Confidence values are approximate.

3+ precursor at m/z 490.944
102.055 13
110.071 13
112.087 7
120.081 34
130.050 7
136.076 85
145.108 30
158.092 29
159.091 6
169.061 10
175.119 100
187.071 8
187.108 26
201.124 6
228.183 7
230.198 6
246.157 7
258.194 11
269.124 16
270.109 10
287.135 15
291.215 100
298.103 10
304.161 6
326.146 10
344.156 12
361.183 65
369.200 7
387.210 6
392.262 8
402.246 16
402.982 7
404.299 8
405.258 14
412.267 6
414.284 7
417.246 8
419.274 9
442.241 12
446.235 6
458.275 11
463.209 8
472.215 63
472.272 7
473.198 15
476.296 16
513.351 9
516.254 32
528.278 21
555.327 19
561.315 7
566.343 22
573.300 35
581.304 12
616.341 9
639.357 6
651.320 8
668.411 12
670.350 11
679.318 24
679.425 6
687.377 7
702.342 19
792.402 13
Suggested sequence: [+144.1021]-AGNEYLIFQK[+144.1021]
Reliability: 99%
PTMs: an iTRAQ 4-plex tag on the N-terminus and an iTRAQ 4-plex tag on K10
Calculated monoisotopic mass: 1469.8122 Da
Precursor neutral mass: 1469.810 Da
Ions assigned:
  291.22 y(1)
  419.27 y(2)
  566.34 y(3)
  679.43 y(4)
  387.21 b(3)
  516.25 b(4)
  679.32 b(5)
  792.40 b(6)
  402.25 y(2)-NH3
  369.20 b(3)-H2O
  651.32 a(5)
  102.06 imm E
  120.08 imm F
  136.08 imm Y
  145.11 tag ion

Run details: Sample origin: Mus musculus. Enzymatic digestion was performed using trypsin. The instrument used was Q Exactive.